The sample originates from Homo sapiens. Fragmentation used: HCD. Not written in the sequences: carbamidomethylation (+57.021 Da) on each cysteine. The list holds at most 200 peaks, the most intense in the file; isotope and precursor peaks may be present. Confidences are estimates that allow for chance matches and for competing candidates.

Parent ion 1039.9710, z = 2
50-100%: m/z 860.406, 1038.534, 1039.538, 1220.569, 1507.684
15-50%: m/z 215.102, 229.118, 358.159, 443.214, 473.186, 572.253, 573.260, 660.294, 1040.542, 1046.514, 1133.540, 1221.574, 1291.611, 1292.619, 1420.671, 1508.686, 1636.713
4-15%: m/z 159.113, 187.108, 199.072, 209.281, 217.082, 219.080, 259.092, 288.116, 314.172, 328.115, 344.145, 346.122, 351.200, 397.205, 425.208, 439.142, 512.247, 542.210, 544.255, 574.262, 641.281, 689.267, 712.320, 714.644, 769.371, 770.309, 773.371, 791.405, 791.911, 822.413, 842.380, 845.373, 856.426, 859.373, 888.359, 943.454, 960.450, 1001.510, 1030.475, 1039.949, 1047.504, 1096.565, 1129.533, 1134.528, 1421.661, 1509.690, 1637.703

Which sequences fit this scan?
- VDVEESEASSSVSISHSASAT 99%

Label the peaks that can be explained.
573.260 y6 | 660.294 y7 | 773.371 y8 | 860.406 y9 | 1046.514 y11 | 1133.540 y12 | 1220.569 y13 | 1291.611 y14 | 1420.671 y15 | 1507.684 y16 | 1636.713 y17 | 215.102 b2 | 314.172 b3 | 443.214 b4 | 572.253 b5 | 859.373 b8 | 425.208 b4-H2O | 641.281 b6-H2O | 770.309 b7-H2O | 187.108 a2 | 199.072 internal ES-H2O | 217.082 internal ES | 229.118 internal VE | 259.092 internal EE | 288.116 internal SEA | 328.115 internal EES-H2O | 344.145 internal DVE | 346.122 internal EES | 358.159 internal VEE | 473.186 internal DVEE | 574.262 y6 13C | 1221.574 y13 13C | 1292.619 y14 13C | 1508.686 y16 13C | 1509.690 y16 13C2 | 1637.703 y17 13C